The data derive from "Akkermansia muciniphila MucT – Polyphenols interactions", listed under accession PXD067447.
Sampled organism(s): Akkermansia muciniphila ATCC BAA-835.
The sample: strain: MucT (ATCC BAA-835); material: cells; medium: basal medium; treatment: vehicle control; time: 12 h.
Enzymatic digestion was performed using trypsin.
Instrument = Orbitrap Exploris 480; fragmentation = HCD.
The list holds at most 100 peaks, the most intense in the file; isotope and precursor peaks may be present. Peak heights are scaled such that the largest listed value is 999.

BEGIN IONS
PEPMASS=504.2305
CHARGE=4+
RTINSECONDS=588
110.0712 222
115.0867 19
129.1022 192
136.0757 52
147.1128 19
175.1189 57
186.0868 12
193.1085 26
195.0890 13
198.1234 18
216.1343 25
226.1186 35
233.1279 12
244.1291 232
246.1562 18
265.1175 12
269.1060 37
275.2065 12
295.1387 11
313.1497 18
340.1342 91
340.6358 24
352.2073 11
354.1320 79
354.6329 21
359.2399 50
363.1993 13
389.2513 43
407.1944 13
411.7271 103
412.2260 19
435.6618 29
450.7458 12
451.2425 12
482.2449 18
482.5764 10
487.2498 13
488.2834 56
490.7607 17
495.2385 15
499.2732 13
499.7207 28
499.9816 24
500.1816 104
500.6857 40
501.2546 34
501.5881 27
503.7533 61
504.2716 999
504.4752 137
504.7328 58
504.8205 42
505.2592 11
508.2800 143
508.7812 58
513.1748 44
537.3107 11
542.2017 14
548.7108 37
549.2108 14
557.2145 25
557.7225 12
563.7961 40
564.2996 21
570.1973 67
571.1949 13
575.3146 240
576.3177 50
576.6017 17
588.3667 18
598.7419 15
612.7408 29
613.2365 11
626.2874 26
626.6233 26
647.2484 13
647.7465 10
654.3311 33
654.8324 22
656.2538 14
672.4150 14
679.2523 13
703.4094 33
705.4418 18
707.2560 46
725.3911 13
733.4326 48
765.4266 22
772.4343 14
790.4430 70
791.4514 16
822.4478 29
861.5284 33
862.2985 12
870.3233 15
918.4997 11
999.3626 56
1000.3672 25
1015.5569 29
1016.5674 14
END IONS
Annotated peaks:
575.3146,y5
110.0712,imm H
508.2800,y9++
500.1816,b8++
354.1320,b6++
790.4430,y7
570.1973,b5
508.7812,y9++ iso1
175.1189,y1
488.2834,y4
999.3626,b8
136.0757,imm Y
359.2399,y3
576.3177,y5 iso1
707.2560,b6
513.1748,b4
500.6857,b8++ iso1
563.7961,y10-H2O++
269.1060,b2
548.7108,b9++
226.1186,int. PQ
501.2546,y13+++
703.4094,y6
654.3311,y11++
1015.5569,y9
612.7408,b10++
435.6618,b7++
501.5881,y13+++ iso1
626.2874,y16+++
626.6233,y16+++ iso1
216.1343,int. SK
1000.3672,b8 iso1
499.9816,precursor-NH3++++
654.8324,y11++ iso1
354.6329,b6++ iso1
564.2996,y10-H2O++ iso1
313.1497,int. PQS
482.2449,y12+++
246.1562,y2
198.1234,int. PQ-CO
791.4514,y7 iso1
870.3233,b7
1016.5674,y9 iso1
542.2017,a5
549.2108,b9++ iso1
772.4343,y7-H2O
656.2538,b11++
195.0890,int. GH
499.2732,y9-H2O++
647.2484,b11-H2O++
451.2425,y8-NH3++
450.7458,y8-H2O++
352.2073,y6++
295.1387,int. PQS-H2O
918.4997,y8
482.5764,y12+++ iso1
647.7465,b11-H2O++ iso1
Candidate sequences:
  HMEDGHYEPQSKSELAR: 0.90
Molecular formula: C84H128N26O30S; Calculated mass: 2012.9010 Da; Precursor error: -4.0 ppm; Matched intensity: 47%; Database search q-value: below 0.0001; Protein match: Ribonuclease R (rnr, B2UQL2); Taxon: Akkermansia muciniphila; Measured neutral mass: 2012.893 Da; Order not shown by the fragments: E3-D4